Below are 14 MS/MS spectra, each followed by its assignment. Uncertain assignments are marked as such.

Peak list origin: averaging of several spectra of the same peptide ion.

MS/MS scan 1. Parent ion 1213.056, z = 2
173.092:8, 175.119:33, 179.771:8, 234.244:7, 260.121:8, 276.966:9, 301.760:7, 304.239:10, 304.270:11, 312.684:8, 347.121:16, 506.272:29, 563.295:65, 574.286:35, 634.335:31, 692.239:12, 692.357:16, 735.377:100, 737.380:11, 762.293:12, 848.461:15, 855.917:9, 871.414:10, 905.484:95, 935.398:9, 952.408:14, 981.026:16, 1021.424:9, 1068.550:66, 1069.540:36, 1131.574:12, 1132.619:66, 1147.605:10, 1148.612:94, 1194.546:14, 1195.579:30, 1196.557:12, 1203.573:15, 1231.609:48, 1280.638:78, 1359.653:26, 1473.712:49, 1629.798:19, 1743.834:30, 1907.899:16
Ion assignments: 175.119 (y1), 506.272 (y4), 563.295 (y5), 634.335 (y6), 735.377 (y7), 848.461 (y8), 905.484 (y9), 1068.550 (y10), 1231.609 (y11), 1359.653 (y12), 1473.712 (y13), 1629.798 (y14), 1743.834 (y15), 173.092 (b2), 260.121 (b3), 952.408 (b9), 347.121 (SSGD internal), 1069.540 (y10+i)
First choice: TASSGDYNK(fo)NQYYGITAGPAYR (prob. 0.99)

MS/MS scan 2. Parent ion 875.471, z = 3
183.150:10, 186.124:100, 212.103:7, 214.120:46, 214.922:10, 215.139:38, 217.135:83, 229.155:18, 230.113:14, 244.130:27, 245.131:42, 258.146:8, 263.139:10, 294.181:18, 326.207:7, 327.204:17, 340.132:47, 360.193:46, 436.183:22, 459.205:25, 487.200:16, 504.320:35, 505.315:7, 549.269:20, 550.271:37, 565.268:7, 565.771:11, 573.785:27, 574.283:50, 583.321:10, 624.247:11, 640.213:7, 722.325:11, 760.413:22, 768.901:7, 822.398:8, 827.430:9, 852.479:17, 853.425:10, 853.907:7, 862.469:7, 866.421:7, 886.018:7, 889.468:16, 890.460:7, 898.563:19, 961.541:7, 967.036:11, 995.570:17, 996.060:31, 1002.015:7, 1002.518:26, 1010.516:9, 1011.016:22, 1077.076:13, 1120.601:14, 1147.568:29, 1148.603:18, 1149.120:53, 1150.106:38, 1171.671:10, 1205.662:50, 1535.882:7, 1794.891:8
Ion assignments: 294.181 (y2), 504.320 (y4), 862.469 (y7), 961.541 (y8), 1171.671 (y10), 967.036 (y16^2), 995.570 (y17^2), 1077.076 (y18^2), 1120.601 (y19^2), 1149.120 (y20^2), 1205.662 (y21^2), 1010.516 (b18^2), 1002.015 (b18-17^2), 505.315 (y4+i), 996.060 (y17^2+i)
First choice: N(deam)VLGSYGYSEIRLPIVEQTPLFK (prob. 0.99)

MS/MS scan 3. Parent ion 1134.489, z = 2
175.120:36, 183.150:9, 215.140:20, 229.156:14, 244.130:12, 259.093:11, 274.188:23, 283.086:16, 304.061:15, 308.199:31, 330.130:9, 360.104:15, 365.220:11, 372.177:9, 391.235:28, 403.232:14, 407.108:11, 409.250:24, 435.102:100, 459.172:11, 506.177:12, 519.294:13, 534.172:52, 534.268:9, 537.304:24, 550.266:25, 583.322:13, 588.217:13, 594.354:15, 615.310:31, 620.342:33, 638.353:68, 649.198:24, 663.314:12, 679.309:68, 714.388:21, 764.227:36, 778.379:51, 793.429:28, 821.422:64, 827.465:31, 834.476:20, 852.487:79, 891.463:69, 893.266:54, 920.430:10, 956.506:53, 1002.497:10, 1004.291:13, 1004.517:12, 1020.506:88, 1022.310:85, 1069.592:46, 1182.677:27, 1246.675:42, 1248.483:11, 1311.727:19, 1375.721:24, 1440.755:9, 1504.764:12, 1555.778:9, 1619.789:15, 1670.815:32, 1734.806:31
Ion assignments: 175.120 (y1), 274.188 (y2), 403.232 (y3), 550.266 (y4), 679.309 (y5), 778.379 (y6), 891.463 (y7), 1020.506 (y8), 1246.675 (y10), 1375.721 (y11), 1504.764 (y12), 1619.789 (y13), 1734.806 (y14), 304.061 (b2), 435.102 (b3), 534.172 (b4), 649.198 (b5), 764.227 (b6), 893.266 (b7), 1022.310 (b8), 1248.483 (b10), 615.310 (y5-64), 714.388 (y6-64), 827.465 (y7-64), 956.506 (y8-64), 1002.497 (y8-18), 1069.592 (y9-64), 1182.677 (y10-64), 1311.727 (y11-64), 1440.755 (y12-64), 1555.778 (y13-64), 1670.815 (y14-64), 1004.291 (b8-18), 407.108 (a3), 506.177 (a4), 259.093 (EE internal), 330.130 (VDD internal), 360.104 (DDE internal), 372.177 (EEL internal), 459.172 (VDDE internal)
First choice: (fo)-C(cam)DMVDDEELLELVEM(ox)EVR (prob. 0.99)

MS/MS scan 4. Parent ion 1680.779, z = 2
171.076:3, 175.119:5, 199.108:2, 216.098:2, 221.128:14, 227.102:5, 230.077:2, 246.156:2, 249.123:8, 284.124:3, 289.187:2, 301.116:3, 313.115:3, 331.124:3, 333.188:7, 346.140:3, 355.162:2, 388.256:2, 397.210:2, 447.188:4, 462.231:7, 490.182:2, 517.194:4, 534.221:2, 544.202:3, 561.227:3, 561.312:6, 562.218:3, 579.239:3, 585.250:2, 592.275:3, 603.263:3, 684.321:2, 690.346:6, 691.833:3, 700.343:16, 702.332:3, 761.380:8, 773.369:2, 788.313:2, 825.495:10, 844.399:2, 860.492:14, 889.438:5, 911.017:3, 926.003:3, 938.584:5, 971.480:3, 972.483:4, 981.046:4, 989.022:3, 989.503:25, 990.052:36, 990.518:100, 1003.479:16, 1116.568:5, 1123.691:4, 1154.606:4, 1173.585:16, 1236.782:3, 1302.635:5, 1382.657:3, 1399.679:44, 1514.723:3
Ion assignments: 175.119 (y1), 246.156 (y2), 333.188 (y3), 462.231 (y4), 690.346 (y6), 761.380 (y7), 889.438 (y8), 1003.479 (y9), 1116.568 (y10), 1173.585 (y11), 1302.635 (y12), 1399.679 (y13), 1382.657 (y13-17), 284.124 (PEG internal), 397.210 (PEGL internal)
First choice: MAVM(ox)PEEELWKTFDTHPEGLNQAEVESAR (prob. 0.55) or M(ox)AVMPEEELWKTFDTHPEGLNQAEVESAR (prob. 0.15) or MAVMPEEELW(ox)KTFDTHPEGLNQAEVESAR (prob. 0.10) or MAVMPEEELWKTFDTH(ox)PEGLNQAEVESAR (prob. 0.05)
The doubt is over which residue is modified.

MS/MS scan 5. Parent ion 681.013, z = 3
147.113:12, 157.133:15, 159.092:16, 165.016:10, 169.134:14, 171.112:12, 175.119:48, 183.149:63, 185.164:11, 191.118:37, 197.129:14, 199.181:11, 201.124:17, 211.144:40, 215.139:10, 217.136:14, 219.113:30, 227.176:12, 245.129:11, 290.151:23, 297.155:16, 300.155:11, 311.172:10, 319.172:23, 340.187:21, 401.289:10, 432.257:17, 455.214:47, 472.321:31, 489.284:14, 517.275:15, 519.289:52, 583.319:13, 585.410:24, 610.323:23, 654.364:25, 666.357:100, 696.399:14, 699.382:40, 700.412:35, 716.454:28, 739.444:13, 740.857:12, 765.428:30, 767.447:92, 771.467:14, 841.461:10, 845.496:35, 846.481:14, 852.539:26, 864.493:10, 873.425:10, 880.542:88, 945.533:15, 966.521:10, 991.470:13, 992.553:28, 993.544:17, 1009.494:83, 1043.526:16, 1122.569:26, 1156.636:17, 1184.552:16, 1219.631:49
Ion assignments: 175.119 (y1), 401.289 (y3), 472.321 (y4), 585.410 (y5), 716.454 (y6), 845.496 (y7), 992.553 (y8), 219.113 (b2), 290.151 (b3), 517.275 (b6), 191.118 (a2), 489.284 (a6), 993.544 (y8+i)
First choice: AFAAGVTPAQC(diox)FEMLALIR (prob. 0.99)

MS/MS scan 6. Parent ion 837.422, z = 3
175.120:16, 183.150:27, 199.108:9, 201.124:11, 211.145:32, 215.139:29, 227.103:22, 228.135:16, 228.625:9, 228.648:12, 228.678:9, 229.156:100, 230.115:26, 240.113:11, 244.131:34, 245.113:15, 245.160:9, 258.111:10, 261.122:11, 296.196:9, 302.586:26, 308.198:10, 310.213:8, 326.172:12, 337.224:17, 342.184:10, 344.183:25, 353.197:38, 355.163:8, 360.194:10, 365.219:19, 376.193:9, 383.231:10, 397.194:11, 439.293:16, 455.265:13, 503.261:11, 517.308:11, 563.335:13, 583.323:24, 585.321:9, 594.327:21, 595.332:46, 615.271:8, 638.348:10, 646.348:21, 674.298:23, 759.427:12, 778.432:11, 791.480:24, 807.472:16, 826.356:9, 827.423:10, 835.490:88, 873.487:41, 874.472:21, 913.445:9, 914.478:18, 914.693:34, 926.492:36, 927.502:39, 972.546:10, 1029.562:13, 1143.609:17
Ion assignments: 175.120 (y1), 517.308 (y4), 646.348 (y5), 759.427 (y6), 873.487 (y7), 972.546 (y8), 1029.562 (y9), 1143.609 (y10)
First choice: YAQFTSLQADLENGVNLEQTIR (prob. 0.90)

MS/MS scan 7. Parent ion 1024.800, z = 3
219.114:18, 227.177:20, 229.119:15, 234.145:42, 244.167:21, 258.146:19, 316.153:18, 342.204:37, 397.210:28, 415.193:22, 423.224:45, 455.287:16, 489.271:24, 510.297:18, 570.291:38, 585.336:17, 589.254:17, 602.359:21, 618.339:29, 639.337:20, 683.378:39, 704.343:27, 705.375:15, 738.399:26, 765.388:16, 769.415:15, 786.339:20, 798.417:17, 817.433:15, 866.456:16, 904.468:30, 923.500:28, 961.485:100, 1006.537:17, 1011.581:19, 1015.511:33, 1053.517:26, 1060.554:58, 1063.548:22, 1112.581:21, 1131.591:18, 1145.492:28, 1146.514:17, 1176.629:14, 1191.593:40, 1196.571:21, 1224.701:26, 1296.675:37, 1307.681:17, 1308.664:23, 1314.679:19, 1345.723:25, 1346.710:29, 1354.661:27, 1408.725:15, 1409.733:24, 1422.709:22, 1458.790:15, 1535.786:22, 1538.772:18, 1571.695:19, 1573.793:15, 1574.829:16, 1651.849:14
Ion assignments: 704.343 (y6), 817.433 (y7), 904.468 (y8), 961.485 (y9), 1060.554 (y10), 1191.593 (y11), 1354.661 (y12), 1145.492 (b10), 786.339 (b14^2), 258.146 (y2-18), 1146.514 (b10+i)
First choice: GIMEGEYDHLPEQ(deam)AFYMVGSIEEAVEK (prob. 0.90)

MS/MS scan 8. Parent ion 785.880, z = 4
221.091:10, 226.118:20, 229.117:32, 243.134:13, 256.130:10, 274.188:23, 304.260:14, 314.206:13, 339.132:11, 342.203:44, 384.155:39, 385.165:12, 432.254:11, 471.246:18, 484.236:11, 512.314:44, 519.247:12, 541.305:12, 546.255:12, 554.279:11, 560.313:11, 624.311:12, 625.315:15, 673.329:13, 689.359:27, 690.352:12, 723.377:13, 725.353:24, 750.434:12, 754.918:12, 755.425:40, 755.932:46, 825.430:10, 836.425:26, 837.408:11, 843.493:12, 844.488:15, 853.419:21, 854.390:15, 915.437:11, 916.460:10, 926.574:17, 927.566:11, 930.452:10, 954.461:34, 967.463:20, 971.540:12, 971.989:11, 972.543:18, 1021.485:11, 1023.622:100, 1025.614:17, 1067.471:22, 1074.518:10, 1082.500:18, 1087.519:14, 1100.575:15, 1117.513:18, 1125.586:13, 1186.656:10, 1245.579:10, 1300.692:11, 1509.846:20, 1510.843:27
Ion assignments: 432.254 (y4), 560.313 (y5), 689.359 (y6), 836.425 (y7), 967.463 (y8), 484.236 (y8^2), 1082.500 (y9), 546.255 (b5), 1087.519 (b19^2), 1021.485 (b18-17^2), 690.352 (y6+i)
First choice: YPADVPTEINPDRYQSLVDMFEQSVAR (prob. 0.90)

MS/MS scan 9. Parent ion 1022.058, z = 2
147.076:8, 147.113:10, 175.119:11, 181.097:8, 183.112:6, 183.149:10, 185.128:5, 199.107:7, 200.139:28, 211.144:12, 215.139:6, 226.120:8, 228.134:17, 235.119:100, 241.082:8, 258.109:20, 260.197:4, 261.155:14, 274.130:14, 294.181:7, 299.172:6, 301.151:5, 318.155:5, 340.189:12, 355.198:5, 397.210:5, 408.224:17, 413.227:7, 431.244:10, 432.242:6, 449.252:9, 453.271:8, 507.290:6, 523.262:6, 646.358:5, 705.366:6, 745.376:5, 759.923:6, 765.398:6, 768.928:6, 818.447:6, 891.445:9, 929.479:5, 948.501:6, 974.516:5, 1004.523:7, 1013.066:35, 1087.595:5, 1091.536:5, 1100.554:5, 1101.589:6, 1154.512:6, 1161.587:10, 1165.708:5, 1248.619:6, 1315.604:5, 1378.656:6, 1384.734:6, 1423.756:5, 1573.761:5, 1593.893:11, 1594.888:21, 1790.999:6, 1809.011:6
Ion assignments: 147.113 (y1), 261.155 (y2), 408.224 (y3), 507.290 (y4), 1594.888 (y14), 1809.011 (y16), 235.119 (b2), 449.252 (b4), 1423.756 (b13), 768.928 (b14^2), 818.447 (b15^2), 1790.999 (y16-18), 318.155 (b3-18), 431.244 (b4-18), 646.358 (b12-18^2), 759.923 (b14-18^2), 1013.066 (precursor-18^2), 181.097 (PT-18 internal), 183.149 (IP-28 internal), 199.107 (PT internal), 200.139 (NL-28 internal), 211.144 (IP internal), 215.139 (TI internal), 228.134 (NL internal), 299.172 (ANL internal), 432.242 (b4-18+i)
First choice: HPTIPVGLLM(ox)YANLVFNK (prob. 0.90)

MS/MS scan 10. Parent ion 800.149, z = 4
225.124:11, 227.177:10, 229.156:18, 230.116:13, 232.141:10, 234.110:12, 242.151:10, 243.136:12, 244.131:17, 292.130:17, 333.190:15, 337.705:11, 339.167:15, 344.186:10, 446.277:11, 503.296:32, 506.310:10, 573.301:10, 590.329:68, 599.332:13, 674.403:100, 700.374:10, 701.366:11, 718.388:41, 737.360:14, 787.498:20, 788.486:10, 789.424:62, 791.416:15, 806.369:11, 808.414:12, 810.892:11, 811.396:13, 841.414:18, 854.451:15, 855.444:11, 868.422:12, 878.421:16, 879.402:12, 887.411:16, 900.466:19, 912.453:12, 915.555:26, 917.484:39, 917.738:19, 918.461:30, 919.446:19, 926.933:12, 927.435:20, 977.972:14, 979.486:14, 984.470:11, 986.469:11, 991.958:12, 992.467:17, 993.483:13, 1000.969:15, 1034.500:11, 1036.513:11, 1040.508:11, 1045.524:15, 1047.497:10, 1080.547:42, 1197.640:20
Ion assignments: 232.141 (y2), 333.190 (y3), 446.277 (y4), 503.296 (y5), 590.329 (y6), 718.388 (y7), 789.424 (y8), 917.484 (y9), 1080.547 (y10), 243.136 (b2), 573.301 (y6-17), 700.374 (y7-18), 701.366 (y7-17), 900.466 (y9-17), 225.124 (b2-18), 339.167 (b3-18)
First choice: ELNSTQPFQLLE(co2)TSPQFIYQAQSGLTGR (prob. 0.90)

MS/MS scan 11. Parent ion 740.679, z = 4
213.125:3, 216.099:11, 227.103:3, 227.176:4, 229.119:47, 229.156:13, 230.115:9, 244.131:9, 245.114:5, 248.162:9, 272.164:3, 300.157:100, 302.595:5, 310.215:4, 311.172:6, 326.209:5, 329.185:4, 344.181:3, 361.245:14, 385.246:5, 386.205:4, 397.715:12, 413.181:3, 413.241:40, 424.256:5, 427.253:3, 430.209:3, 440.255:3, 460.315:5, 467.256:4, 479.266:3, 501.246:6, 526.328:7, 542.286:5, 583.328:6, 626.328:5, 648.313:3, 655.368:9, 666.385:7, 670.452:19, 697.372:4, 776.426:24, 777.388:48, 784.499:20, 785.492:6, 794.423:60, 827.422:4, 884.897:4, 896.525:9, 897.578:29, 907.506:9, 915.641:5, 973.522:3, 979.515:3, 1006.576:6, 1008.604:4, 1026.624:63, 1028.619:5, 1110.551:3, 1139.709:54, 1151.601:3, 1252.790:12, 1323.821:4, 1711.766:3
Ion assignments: 248.162 (y2), 361.245 (y3), 460.315 (y4), 670.452 (y6), 784.499 (y7), 897.578 (y8), 1026.624 (y9), 1139.709 (y10), 1252.790 (y11), 1323.821 (y12), 1008.604 (y9-18), 300.157 (DLA internal), 310.215 (PLV internal), 413.241 (DLAL internal), 424.256 (NPLV internal), 427.253 (ALIE internal), 785.492 (y7+i)
First choice: IFM(ox)GLATIFLERDLALIEINPLVITK (prob. 0.90)

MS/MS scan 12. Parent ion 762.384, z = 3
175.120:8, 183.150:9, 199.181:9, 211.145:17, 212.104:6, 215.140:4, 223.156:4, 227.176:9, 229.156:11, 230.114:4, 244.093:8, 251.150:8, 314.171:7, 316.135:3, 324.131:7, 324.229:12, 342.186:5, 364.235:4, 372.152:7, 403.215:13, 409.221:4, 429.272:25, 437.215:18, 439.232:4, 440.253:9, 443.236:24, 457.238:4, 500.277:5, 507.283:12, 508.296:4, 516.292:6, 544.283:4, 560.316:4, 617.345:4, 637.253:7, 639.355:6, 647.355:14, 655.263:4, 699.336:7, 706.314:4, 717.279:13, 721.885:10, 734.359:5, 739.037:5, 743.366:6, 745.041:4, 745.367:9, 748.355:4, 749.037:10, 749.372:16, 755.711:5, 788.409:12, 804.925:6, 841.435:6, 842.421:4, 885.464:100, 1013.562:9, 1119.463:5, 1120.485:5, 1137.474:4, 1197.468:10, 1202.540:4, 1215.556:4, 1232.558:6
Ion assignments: 175.120 (y1), 403.215 (y3), 516.292 (y4), 617.345 (y5), 788.409 (y7), 885.464 (y8), 443.236 (y8^2), 1013.562 (y9), 507.283 (y9^2), 244.093 (b3), 372.152 (b4), 749.372 (b15^2), 342.186 (LPM internal), 457.238 (QIQS internal)
First choice: AGDQIQSGVD(mmts)AAIKPGNTLPMR (prob. 0.90)

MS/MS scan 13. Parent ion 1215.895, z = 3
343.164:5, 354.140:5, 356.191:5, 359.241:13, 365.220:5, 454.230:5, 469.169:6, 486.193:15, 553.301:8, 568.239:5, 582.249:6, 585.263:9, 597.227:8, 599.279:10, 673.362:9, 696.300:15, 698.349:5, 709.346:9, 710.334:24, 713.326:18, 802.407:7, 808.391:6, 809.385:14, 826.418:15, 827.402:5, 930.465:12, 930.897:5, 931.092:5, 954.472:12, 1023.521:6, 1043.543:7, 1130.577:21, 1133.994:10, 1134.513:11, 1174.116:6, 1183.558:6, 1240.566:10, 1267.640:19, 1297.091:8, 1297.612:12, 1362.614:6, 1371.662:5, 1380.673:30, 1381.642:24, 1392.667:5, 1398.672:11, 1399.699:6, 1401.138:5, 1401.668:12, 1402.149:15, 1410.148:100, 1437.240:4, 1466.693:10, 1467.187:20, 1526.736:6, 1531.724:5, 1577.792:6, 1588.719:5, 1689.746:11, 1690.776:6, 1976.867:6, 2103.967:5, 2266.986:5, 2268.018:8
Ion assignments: 359.241 (y3), 673.362 (y6), 802.407 (y7), 930.465 (y8), 1043.543 (y9), 1130.577 (y10), 1267.640 (y11), 1398.672 (y12), 1526.736 (y13), 486.193 (b4), 1380.673 (y12-18), 1381.642 (y12-17), 354.140 (b3-18), 469.169 (b4-17), 597.227 (b5-17), 356.191 (NQI internal), 454.230 (PELN internal), 553.301 (PELNV internal)
First choice: QDQNQIPELNVYQC(nem)GTYQMHSLQEAQDIAR (prob. 0.90)

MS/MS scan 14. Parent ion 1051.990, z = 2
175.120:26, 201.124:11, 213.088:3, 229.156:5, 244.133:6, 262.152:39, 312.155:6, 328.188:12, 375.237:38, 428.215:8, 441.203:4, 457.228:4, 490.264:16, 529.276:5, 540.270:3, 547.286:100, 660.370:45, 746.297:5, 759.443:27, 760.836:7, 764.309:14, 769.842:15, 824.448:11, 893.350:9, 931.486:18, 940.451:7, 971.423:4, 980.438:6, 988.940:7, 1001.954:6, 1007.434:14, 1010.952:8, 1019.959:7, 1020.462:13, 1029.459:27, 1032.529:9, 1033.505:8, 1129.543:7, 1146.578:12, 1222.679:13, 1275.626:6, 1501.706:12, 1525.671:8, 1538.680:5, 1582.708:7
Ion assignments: 175.120 (y1), 262.152 (y2), 375.237 (y3), 490.264 (y4), 547.286 (y5), 660.370 (y6), 759.443 (y7), 931.486 (y9), 1032.529 (y10), 1146.578 (y11), 1275.626 (y12), 328.188 (b3), 457.228 (b4), 529.276 (y5-18), 1129.543 (y11-17), 540.270 (b5-18), 1538.680 (b14-18), 201.124 (a2)
First choice: VEVETPE(co2)ENTGDVIGDLSR (prob. 0.70) or VEVE(co2)TPEENTGDVIGDLSR (prob. 0.25)
The doubt is over which residue is modified.

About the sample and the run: This sample is of Escherichia coli origin. Fragmentation method: HCD.